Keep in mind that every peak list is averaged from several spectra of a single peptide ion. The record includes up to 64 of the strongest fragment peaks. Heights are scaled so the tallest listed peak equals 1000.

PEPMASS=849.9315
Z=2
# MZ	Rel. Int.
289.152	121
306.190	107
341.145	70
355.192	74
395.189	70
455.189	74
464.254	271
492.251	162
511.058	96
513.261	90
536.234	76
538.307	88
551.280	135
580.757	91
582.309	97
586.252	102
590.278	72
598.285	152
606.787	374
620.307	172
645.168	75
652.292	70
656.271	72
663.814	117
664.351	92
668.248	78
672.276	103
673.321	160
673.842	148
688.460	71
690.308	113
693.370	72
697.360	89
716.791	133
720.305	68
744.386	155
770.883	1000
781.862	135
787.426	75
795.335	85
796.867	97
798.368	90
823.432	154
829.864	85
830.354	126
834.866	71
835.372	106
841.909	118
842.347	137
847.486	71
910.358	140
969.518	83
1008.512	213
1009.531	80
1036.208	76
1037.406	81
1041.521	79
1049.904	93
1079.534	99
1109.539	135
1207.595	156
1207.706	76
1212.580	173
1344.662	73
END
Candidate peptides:
1. SAPVHQASQEIGVYGR (good)
Modifications: none; Elemental formula: C73H115N23O24
Annotation:
  355.192 b_4
  395.189 y_3
  464.254 a_5
  492.251 b_5
  551.280 y_5
  620.307 b_6
  663.814 y_12-H2O(2+)
  673.321 b_7-H2O
  770.883 y_14(2+)
  1008.512 y_9
  1009.531 y_9 M+1
  1079.534 y_10
  1207.595 y_11
  1344.662 y_12

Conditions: The sample was sourced from Zea mays. How were the ions fragmented? By CID.